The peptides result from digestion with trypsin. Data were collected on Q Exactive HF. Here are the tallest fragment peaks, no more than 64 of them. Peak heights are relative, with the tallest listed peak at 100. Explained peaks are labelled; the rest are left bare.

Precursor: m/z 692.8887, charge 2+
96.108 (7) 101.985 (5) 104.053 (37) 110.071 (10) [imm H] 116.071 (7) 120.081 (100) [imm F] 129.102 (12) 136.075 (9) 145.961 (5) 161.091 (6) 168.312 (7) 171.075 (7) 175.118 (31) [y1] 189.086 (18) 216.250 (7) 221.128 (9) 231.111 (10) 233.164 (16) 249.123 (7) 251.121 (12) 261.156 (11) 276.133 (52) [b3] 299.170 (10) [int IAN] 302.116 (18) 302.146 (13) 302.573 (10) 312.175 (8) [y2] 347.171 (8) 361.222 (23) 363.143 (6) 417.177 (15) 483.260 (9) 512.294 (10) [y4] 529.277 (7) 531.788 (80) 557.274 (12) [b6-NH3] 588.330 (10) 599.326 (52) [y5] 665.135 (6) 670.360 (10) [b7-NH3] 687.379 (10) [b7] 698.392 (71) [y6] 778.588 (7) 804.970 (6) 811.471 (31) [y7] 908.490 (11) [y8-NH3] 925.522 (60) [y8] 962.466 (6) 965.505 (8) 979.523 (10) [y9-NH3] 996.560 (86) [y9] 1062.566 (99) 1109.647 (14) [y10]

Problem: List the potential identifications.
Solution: AGFIANLVSSLHR (99%)

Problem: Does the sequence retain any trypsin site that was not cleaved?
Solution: No missed sites.

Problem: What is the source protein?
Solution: linoleate 8R-lipoxygenase (ASPBRDRAFT_127895, A0A1L9UH05), residues 836 to 848.

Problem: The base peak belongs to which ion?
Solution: The peak at m/z 120.081 is assigned to imm F, which represents the immonium ion of phenylalanine.

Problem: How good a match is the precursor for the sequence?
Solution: Against the calculated m/z of 692.8884, the error is +0.4 ppm.